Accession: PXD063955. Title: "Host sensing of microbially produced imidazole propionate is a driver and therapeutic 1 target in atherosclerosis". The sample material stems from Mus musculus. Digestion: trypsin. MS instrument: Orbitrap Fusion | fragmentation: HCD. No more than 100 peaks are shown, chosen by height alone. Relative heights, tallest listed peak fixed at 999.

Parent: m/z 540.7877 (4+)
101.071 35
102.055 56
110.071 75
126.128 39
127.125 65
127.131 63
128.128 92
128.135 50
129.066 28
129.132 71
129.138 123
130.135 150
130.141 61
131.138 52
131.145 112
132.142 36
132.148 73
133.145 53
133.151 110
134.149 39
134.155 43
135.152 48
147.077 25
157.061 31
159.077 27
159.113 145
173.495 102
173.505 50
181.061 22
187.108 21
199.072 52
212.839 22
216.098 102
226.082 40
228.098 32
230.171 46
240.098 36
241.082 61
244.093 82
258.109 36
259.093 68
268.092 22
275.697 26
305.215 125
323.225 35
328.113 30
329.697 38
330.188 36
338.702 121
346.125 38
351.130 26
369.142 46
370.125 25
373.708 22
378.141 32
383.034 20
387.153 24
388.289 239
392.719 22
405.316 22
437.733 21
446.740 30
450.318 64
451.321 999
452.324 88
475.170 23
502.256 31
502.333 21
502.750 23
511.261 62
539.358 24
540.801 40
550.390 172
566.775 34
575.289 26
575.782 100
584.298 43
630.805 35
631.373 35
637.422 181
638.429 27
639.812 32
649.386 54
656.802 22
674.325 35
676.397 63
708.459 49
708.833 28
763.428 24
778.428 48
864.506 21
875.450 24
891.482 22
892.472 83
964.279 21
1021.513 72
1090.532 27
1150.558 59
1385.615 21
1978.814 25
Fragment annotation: 451.32: y1+ +K[TMTpro] | 550.39: y2+ +V | 275.70: y2++ | 637.42: y3+ +S | 708.46: y4+ +A | 244.09: b2+ +NE | 676.40: b3+ +K[TMTpro] | 338.70: b3++ | 763.43: b4+ +S | 892.47: b5+ +E | 446.74: b5++ | 1021.51: b6+ +E | 511.26: b6++ | 1150.56: b7+ +E | 575.78: b7++ | 639.81: b8++ +Q | 864.51: y6-H2O+ | 226.08: b2-H2O+ | 329.70: b3-H2O++ | 330.19: b3-NH3++ | 373.71: b4-NH3++ | 875.45: b5-NH3+ | 437.73: b5-H2O++ | 502.26: b6-H2O++ | 502.75: b6-NH3++ | 566.78: b7-H2O++ | 630.81: b8-H2O++ | 674.33: b9-H2O++ | 216.10: a2+ | 159.08: internal-SA | 159.11: internal-SV-CO | 187.11: internal-SV | 240.10: internal-EQ-H2O | 241.08: internal-EE-H2O | 258.11: internal-EQ | 259.09: internal-EE | 328.11: internal-SEE-H2O | 346.13: internal-SEE | 369.14: internal-EEQ-H2O | 387.15: internal-EEQ | 475.17: internal-SEEE | 631.37: internal-EK[TMTpro]S-H2O | 649.39: internal-EK[TMTpro]S | 778.43: internal-EK[TMTpro]SE | 101.07: Q immonium | 102.06: E immonium | 305.22: tag ion | 126.13: reporter | 127.13: reporter | 127.13: reporter | 128.13: reporter | 128.14: reporter | 129.13: reporter | 129.14: reporter | 130.14: reporter | 130.14: reporter | 131.14: reporter | 131.15: reporter | 132.14: reporter | 132.15: reporter | 133.15: reporter | 133.15: reporter | 134.15: reporter | 134.16: reporter | 135.15: reporter | 452.32: y1+ iso1 | 638.43: y3+ iso1
Peptide matches:
1. NEK[TMTpro]SEEEQSSASVK[TMTpro], confident
Formula: C77[13C]14H152N20[15N]4O35
Calculated monoisotopic mass: 2159.1203 Da
Matched intensity: 79%
Cleavages seen: 11 of 13
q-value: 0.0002
From protein: Heterogeneous nuclear ribonucleoproteins C1/C2 (Hnrnpc, Q9Z204)
Location: 238-251
Residues the ladder does not order: N1-E2